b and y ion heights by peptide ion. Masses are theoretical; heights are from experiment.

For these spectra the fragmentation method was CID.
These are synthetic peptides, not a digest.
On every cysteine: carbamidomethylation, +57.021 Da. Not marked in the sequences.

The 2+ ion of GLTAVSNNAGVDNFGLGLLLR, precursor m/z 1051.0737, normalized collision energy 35
343.198 1 b4
401.287 8 y3
442.266 6 b5
514.371 3 y4
529.298 2 b6
571.393 22 y5
608.856 1 y11²⁺
643.341 2 b7
672.885 2 y13²⁺
684.477 7 y6
741.498 26 y7
757.384 6 b8
786.928 1 y15²⁺
828.421 12 b9
830.444 3 y16²⁺
879.979 5 y17²⁺
885.442 4 b10
888.567 21 y8
915.497 9 y18²⁺
966.021 21 y19²⁺
984.511 22 b11
1002.609 20 y9
1022.563 5 y20²⁺
1099.538 9 b12
1117.636 100 y10
1213.581 5 b13
1216.705 15 y11
1273.726 59 y12
1344.763 24 y13
1360.649 8 b14
1417.671 2 b15
1458.806 15 y14
1530.755 7 b16
1572.849 10 y15
1587.776 1 b17
1659.881 22 y16
1700.860 4 b18
1758.950 3 y17
1813.944 3 b19
1927.028 4 b20

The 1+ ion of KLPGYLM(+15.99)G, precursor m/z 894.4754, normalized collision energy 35
559.324 3 b5
653.296 100 y6
672.408 6 b6
766.380 17 y7
819.443 6 b7

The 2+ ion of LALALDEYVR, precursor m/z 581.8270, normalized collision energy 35
175.119 4 y1
185.128 16 b2
274.187 8 y2
298.213 30 b3
341.164 13 y5²⁺
369.250 45 b4
397.706 3 y6²⁺
437.251 17 y3
482.334 40 b5
489.766 89 y8²⁺
525.285 4 y9²⁺
566.293 18 y4
597.361 6 b6
681.320 100 y5
726.403 6 b7
794.404 96 y6
865.441 76 y7
889.467 8 b8
978.525 50 y8
988.535 15 b9
1049.563 5 y9

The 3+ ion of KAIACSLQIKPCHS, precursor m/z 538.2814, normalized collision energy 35
192.634 1 b4²⁺
200.139 2 b2
243.109 5 y2
272.649 1 b5²⁺
313.223 3 b3
314.647 4 y5²⁺
371.189 2 y6²⁺
372.707 2 b7²⁺
384.261 3 b4
403.139 2 y3
435.219 2 y7²⁺
436.737 3 b8²⁺
491.761 3 y8²⁺
493.279 1 b9²⁺
500.192 25 y4
544.291 2 b5
557.326 3 b10²⁺
605.852 2 b11²⁺
615.292 13 y10²⁺
628.287 18 y5
631.323 9 b6
650.810 30 y11²⁺
685.868 8 b12²⁺
707.352 45 y12²⁺
741.371 15 y6
742.871 100 y13²⁺
744.407 30 b7
754.397 11 b13²⁺
869.430 6 y7
872.466 9 b8
982.514 1 y8
985.550 10 b9
1069.546 1 y9